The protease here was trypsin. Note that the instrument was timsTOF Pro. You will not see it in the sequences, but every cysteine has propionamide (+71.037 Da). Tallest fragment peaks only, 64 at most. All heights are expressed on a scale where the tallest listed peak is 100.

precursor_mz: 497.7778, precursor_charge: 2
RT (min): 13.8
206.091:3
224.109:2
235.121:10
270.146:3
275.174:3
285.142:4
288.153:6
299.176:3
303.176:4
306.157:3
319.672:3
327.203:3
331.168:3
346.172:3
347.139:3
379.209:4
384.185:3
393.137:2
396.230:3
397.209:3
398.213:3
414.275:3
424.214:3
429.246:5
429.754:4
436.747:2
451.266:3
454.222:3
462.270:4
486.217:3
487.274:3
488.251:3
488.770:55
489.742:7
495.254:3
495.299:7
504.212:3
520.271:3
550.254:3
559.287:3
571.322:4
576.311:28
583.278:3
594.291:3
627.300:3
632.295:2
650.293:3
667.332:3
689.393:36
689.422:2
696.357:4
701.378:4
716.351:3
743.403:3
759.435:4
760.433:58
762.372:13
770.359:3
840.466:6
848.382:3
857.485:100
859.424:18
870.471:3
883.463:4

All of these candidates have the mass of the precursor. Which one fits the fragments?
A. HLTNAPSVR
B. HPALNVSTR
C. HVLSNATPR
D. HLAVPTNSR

Answer B: HPALNVSTR. Series b and y, matched ions: 2 for A, 8 for B, 2 for C and 2 for D.

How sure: very high, 99%
Fragment annotation: 235.121 b2, 306.157 b3, 327.203 int LNV, 346.172 y3-17, 429.246 y8^2, 462.270 y4, 488.770 parent-18^2, 559.287 y5-17, 576.311 y5, 689.393 y6, 701.378 b7-18, 743.403 y7-17, 760.433 y7, 840.466 y8-17, 857.485 y8